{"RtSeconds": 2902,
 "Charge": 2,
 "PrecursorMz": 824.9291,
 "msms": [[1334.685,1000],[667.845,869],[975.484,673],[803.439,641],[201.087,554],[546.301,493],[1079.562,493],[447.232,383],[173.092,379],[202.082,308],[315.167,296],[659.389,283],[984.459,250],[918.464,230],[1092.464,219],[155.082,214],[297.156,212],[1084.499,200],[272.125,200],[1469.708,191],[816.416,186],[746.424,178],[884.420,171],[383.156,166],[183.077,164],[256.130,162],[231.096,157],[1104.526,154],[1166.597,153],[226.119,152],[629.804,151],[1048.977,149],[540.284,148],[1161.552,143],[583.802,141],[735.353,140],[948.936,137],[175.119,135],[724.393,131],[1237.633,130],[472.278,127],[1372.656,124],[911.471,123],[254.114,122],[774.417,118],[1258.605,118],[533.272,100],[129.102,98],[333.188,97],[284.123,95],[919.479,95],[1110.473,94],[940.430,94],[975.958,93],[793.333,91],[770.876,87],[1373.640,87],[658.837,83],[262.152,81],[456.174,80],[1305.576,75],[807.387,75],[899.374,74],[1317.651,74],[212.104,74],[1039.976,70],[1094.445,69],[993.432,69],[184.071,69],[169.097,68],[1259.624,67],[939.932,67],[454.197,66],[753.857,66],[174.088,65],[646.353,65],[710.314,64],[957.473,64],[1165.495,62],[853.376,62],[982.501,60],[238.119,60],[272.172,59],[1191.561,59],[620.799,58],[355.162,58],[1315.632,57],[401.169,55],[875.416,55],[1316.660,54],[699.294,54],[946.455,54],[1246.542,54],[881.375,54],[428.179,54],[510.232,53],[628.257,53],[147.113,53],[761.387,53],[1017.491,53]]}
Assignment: NSLPASPAHQLSSSPR (prob. 0.99)
Modified residues: none; Mass error: +6.5 ppm; Explained intensity: 38%; Cleavages seen: 12 of 15; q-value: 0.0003; Source protein: Histone-lysine N-methyltransferase, H3 lysine-79 specific (DOT1L, Q8TEK3); Precursor neutral mass: 1647.844 Da
Marked peaks:
| m/z | ion |
|---|---|
| 175.12 | y1 +R |
| 272.17 | y2 +P |
| 533.27 | y5 +SSS |
| 646.35 | y6 +L |
| 774.42 | y7 +Q |
| 911.47 | y8 +H |
| 982.50 | y9 +A |
| 1079.56 | y10 +P |
| 540.28 | y10^2 |
| 1166.60 | y11 +S |
| 583.80 | y11^2 |
| 1237.63 | y12 +A |
| 1334.69 | y13 +P |
| 667.85 | y13^2 |
| 724.39 | y14^2 +L |
| 202.08 | b2 +NS |
| 315.17 | b3 +L |
| 447.23 | y8-18^2 |
| 1317.65 | y13-17 |
| 658.84 | y13-18^2 |
| 184.07 | b2-18 |
| 297.16 | b3-18 |
| 174.09 | a2 |
| 816.42 | parent-17^2 |
| 238.12 | int(PAS-18) |
| 254.11 | int(SSP-18) |
| 256.13 | int(PAS) |
| 272.13 | int(SSP) |

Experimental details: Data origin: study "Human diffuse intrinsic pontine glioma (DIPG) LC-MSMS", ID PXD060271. Biological source: Homo sapiens. Conditions of this sample: material: cells; extract: anti-Flag immunoprecipitation. Proteins were proteolysed with trypsin. Acquisition details: instrument Q Exactive HF, fragmentation HCD.